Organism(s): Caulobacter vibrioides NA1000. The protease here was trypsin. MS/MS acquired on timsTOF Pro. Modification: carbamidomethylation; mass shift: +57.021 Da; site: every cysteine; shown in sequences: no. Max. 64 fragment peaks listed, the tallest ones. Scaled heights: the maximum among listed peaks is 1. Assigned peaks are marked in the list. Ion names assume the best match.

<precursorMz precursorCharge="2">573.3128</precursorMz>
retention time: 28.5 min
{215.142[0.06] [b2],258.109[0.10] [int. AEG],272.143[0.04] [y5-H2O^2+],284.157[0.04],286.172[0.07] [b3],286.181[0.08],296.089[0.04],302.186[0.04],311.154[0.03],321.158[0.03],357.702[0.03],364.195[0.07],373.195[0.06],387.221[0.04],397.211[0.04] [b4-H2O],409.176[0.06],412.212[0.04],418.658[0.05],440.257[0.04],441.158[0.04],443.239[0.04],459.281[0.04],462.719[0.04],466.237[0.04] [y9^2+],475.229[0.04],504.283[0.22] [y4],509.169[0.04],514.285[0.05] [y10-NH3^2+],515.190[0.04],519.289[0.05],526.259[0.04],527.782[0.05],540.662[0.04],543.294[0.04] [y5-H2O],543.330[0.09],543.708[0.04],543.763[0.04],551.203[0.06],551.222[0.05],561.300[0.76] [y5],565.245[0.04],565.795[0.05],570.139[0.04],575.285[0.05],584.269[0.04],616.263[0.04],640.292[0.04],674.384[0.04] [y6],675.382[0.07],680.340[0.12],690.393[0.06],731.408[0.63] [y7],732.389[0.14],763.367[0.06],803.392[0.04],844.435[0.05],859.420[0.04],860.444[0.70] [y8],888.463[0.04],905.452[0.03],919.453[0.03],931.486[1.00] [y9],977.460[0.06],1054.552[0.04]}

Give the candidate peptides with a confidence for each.
#1 TLAEGIGETVR (prob. 99%)

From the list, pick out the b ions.
b2 and b3.

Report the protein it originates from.
Alpha-ketoglutaric semialdehyde dehydrogenase xylA (xylA, A0A0H3C801), residues 94 to 104.

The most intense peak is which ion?
The signal at m/z 931.486 corresponds to y9, namely the last 9 residues (AEGIGETVR), charge 1+.